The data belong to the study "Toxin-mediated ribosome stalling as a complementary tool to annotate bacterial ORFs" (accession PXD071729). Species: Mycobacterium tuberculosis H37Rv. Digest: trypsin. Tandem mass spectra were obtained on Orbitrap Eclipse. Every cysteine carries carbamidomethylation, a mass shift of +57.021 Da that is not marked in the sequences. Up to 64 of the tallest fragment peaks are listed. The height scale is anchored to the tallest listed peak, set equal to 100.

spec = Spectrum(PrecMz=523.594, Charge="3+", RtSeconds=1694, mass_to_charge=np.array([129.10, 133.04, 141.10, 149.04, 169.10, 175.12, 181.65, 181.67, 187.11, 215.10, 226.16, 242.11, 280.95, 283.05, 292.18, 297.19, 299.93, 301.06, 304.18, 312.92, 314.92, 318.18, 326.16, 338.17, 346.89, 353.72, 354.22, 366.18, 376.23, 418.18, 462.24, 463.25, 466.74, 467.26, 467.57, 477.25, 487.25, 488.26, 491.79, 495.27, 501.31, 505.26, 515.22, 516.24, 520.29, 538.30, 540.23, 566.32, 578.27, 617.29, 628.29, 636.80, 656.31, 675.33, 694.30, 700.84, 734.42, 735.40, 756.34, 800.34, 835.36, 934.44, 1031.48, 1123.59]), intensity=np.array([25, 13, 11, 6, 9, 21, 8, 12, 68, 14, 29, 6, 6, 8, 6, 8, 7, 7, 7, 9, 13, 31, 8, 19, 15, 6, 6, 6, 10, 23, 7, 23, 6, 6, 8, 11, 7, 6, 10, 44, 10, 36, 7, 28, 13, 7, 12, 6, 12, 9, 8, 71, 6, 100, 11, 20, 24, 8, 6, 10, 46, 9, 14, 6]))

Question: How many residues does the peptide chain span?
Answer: 14 residues long.

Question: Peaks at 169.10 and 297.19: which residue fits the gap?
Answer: A residue mass of 128.09, that of lysine (K), matches the observed gap of 128.09.

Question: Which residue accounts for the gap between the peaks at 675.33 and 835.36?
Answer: For a gap of 160.03, the match is cysteine (C) with carbamidomethylation, with residue mass 160.03.

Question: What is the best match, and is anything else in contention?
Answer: APKPGSPVCPDCKR (almost certain)

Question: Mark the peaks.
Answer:
- y1, 175.12
- y3, 463.25
- y4, 578.27
- y5, 675.33
- y5^2, 338.17
- y6, 835.36
- y6^2, 418.18
- y8, 1031.48
- y8^2, 516.24
- y11^2, 636.80
- y12^2, 700.84
- y12^3, 467.57
- b2, 169.10
- b3, 297.19
- b6, 538.30
- b7^2, 318.18
- b8, 734.42
- y11-NH3^2, 628.29
- b6-H2O, 520.29
- b10-H2O^2, 487.25
- a2, 141.10
- internal PK, 226.16
- internal PGS, 242.11
- internal PKPGS, 467.26
- imm. C(cam), 133.04